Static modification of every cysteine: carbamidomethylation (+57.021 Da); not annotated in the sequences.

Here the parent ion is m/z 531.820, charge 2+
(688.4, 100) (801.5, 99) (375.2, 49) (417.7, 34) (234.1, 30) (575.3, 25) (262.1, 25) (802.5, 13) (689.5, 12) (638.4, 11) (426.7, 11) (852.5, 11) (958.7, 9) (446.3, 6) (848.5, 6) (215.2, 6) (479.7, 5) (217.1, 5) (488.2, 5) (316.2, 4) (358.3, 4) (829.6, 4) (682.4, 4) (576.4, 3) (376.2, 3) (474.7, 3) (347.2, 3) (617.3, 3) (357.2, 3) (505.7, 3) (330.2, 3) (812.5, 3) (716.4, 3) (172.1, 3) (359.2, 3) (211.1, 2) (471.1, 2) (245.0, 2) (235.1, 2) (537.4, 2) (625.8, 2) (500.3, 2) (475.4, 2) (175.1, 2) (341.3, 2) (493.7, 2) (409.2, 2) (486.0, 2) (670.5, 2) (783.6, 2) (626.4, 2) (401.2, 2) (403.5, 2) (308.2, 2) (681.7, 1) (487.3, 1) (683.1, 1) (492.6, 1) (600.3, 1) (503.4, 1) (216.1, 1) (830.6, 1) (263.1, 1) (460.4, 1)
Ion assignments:
- y6, 688.4
- y7, 801.5
- b3, 375.2
- a2 or y2, 234.1
- y5, 575.3
- b2, 262.1
- y7 M+1, 802.5
- y6 M+1, 689.5
- y4, 446.3
- y2-17, 217.1
- b4, 488.2
- b3-17, 358.3
- y5 M+1, 576.4
- b3 M+1, 376.2
- b5, 617.3
- b3-18, 357.2
- y3-17, 330.2
- b7-17, 812.5
- b6, 716.4
- b2-17, 245.0
Proposed peptides:
1. NFILEVLSK - fairly confident, 90%
Mods: none
Cleavages seen: 5 of 8
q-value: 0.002
Protein match: Ribosome maturation factor RimP N-terminal domain-containing protein (mhp604, Q5ZZV3)
Residues: 60-68
Organism: Mesomycoplasma hyopneumoniae
Order taken from the database: N1-F2, L7-K9

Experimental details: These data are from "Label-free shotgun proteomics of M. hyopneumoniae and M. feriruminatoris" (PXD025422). Organisms in this study: Mesomycoplasma hyopneumoniae 232 and Mycoplasma feriruminatoris. Experimental condition: strain: 232; material: cells; medium: Hayflick medium without glucose with 0.5% sodium pyruvate; time: 48 h growth. Cleavage enzyme: trypsin. Peptides were fragmented with CID and the spectra were recorded on LTQ Orbitrap Velos. Fragment tolerance: 0.5 m/z.